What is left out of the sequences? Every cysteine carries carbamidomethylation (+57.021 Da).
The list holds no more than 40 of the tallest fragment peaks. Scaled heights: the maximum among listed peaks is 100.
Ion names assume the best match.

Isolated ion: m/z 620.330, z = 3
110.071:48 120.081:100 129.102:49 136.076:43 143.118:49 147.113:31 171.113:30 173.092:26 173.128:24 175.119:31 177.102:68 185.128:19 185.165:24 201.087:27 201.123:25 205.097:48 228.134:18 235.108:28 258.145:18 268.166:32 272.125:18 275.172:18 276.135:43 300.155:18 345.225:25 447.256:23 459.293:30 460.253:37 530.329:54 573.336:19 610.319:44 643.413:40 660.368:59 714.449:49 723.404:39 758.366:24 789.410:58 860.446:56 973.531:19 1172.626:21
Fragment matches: y6 660.368; y7 789.410; y8 860.446; y4 460.253; b3-H2O 268.166; y1 175.119; b2 173.092; y3 345.225; y5 573.336; y9 973.531; int(LAD) 300.155
Top candidate: ATILADTAELAESIDVAR
Certainty: near certain, 99%
Mods: none
Matched intensity: 27%
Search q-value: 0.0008
Source protein: ATP synthase epsilon chain (atpC, A0A857DL84)
Taxon: Dehalobacter restrictus
Measured neutral mass: 1857.968 Da
Residues the ladder does not order: A1-T2, I3-E9, V16-A17

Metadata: The protease here was trypsin. The mass spectrometer used was Orbitrap Exploris 480, with HCD as the fragmentation method.